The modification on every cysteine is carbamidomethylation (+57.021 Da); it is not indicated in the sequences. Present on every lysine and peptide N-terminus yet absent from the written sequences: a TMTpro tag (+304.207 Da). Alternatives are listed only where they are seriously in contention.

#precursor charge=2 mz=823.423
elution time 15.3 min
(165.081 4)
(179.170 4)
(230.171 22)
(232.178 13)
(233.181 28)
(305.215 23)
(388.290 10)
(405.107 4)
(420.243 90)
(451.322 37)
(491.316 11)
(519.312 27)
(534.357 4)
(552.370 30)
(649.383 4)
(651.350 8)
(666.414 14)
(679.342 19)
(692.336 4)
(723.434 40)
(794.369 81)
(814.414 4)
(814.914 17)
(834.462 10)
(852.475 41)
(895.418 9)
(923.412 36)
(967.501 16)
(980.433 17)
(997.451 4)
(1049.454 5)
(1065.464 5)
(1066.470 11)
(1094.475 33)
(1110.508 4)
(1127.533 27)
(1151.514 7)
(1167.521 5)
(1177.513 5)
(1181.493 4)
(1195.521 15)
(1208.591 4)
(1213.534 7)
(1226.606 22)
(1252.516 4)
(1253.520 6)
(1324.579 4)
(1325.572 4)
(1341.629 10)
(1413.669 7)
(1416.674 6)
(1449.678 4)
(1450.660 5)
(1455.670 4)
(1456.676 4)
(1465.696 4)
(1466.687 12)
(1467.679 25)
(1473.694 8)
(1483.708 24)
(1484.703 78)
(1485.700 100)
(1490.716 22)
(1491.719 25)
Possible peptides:
- DVCDEGNTK [99%]
Modified residues: only the fixed ones
Chemical formula: C55[13C]14H114N14[15N]4O25S
Explained intensity: 57%
Bond coverage: 8 of 8
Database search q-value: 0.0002
Protein match: Vitamin D-binding protein (GC, Q3MHN5)
Protein positions: 332-340
Stretches of unproven order: none
Annotation: {"451.322": "y(1)", "552.370": "y(2)", "666.414": "y(3)", "723.434": "y(4)", "852.475": "y(5)", "967.501": "y(6)", "1127.533": "y(7)", "1226.606": "y(8)", "420.243": "b(1)", "519.312": "b(2)", "679.342": "b(3)", "794.369": "b(4)", "923.412": "b(5)", "980.433": "b(6)", "1094.475": "b(7)", "1195.521": "b(8)", "534.357": "y(2)-H2O", "649.383": "y(3)-NH3", "834.462": "y(5)-H2O", "1110.508": "y(7)-NH3", "1208.591": "y(8)-H2O", "1177.513": "b(8)-H2O", "491.316": "a(2)", "651.350": "a(3)", "895.418": "a(5)", "814.414": "parent-H2O++", "814.914": "parent-NH3++", "405.107": "int(CDE)", "305.215": "cleaved tag"}

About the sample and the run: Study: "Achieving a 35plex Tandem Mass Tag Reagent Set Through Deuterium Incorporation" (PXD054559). The sample was taken from Homo sapiens. Sample details: material: cells. Digestion protease: trypsin. Fragmentation was carried out by HCD.